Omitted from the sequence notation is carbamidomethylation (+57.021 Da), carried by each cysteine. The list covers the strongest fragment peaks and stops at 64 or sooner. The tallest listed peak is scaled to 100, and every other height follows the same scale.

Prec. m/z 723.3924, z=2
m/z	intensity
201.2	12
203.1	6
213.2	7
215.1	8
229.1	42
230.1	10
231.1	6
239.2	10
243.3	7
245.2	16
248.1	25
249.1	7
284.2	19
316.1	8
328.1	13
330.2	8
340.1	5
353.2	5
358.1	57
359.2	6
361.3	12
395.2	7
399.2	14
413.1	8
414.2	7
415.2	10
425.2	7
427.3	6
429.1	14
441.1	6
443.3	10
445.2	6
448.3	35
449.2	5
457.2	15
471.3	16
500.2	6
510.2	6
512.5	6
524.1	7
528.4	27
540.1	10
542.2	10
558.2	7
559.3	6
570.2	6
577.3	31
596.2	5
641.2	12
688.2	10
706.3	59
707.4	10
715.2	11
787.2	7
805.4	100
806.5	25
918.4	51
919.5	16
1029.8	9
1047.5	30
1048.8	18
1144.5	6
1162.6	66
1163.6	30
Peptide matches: {"AVLDEIVEESLTK": "very high"}
PTMs: none
Chemical formula: C63H108N14O24
Calculated monoisotopic mass: 1444.7661 Da
Error: +2.9 ppm
Explained intensity: 54%
Cleavages seen: 9 of 12
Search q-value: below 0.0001
From protein: Phosphate import ATP-binding protein PstB 2 (pstB2, P46341)
Species: Bacillus subtilis
Residues the ladder does not order: A1-L3, T12-K13
What each peak is:
201.2	12	none
203.1	6	none
213.2	7	none
215.1	8	none
229.1	42	none
230.1	10	none
231.1	6	none
239.2	10	none
243.3	7	none
245.2	16	none
248.1	25	y2
249.1	7	none
284.2	19	b3
316.1	8	none
328.1	13	none
330.2	8	none
340.1	5	none
353.2	5	none
358.1	57	none
359.2	6	none
361.3	12	y3
395.2	7	none
399.2	14	b4
413.1	8	none
414.2	7	none
415.2	10	none
425.2	7	none
427.3	6	none
429.1	14	none
441.1	6	none
443.3	10	none
445.2	6	none
448.3	35	y4
449.2	5	y4 iso1
457.2	15	none
471.3	16	none
500.2	6	a5
510.2	6	b5-H2O
512.5	6	none
524.1	7	none
528.4	27	none
540.1	10	none
542.2	10	none
558.2	7	none
559.3	6	none
570.2	6	none
577.3	31	y5
596.2	5	none
641.2	12	b6
688.2	10	y6-H2O or y12(2+)
706.3	59	y6
707.4	10	y6 iso1
715.2	11	none
787.2	7	none
805.4	100	y7
806.5	25	y7 iso1
918.4	51	y8
919.5	16	y8 iso1
1029.8	9	none
1047.5	30	y9
1048.8	18	none
1144.5	6	y10-H2O
1162.6	66	y10
1163.6	30	y10 iso1

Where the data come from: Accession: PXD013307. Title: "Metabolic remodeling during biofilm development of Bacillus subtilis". Sample origin: Bacillus subtilis subsp. subtilis NCIB 3610 = ATCC 6051 = DSM 10. Recorded for this sample: strain: NCIB 3610; material: pellicle biofilm cells; time: 32 h. Cleaved with trypsin. How were the ions fragmented? By HCD. Fragment masses are of low resolution, good to about 0.5 m/z.